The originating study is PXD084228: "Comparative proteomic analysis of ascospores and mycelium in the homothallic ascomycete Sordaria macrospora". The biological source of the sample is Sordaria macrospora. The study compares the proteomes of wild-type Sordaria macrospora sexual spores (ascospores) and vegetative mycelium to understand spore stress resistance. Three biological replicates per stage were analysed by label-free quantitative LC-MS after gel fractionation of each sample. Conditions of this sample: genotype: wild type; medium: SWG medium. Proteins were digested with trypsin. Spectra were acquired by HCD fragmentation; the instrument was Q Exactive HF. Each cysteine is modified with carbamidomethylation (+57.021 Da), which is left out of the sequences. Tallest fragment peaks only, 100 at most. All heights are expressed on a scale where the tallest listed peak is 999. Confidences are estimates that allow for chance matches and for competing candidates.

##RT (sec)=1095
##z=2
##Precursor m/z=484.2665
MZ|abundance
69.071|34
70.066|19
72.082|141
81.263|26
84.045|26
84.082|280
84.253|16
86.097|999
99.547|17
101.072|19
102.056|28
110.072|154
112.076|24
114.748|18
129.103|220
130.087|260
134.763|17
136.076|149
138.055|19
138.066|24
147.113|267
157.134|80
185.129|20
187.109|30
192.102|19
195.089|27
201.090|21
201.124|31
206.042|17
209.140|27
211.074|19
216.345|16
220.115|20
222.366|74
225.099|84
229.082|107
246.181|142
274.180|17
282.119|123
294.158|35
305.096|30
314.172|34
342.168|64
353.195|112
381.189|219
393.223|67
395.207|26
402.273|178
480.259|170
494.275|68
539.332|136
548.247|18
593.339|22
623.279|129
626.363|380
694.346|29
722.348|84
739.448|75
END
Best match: (+27.99)-EAISHGVVK
ID confidence: fairly confident
Could also be: none
Formula: C42H70N12O14; Monoisotopic mass: 966.5134 Da; Protein: Fructose-bisphosphate aldolase (SMACR_08213, A0A8S8ZDL3); Position in protein: 280-288; Organism: Sordaria macrospora; Residues the ladder does not order: E1-A2
Matched peaks:
imm. L/I	86.097
y6	626.363
imm. K-NH3	84.082
y1	147.113
y1-NH3	130.087
y1-H2O	129.103
int(SHGV)	381.189
y4	402.273
imm. H	110.072
y2	246.181
imm. V	72.082
y5	539.332
b6	623.279
int(SHG)	282.119
b2	229.082
b7	722.348
int(SH)	225.099
int(AI-CO)	157.134
y7	739.448
int(HGVV)	393.223
b3	342.168
int(HGV)	294.158
a3	314.172
int(IS)	201.124
imm. E	102.056
int(HG)	195.089
int(ISHG)	395.207
imm. E-H2O	84.045
a2	201.090
int(AI)	185.129
b2-H2O	211.074
b5-H2O	548.247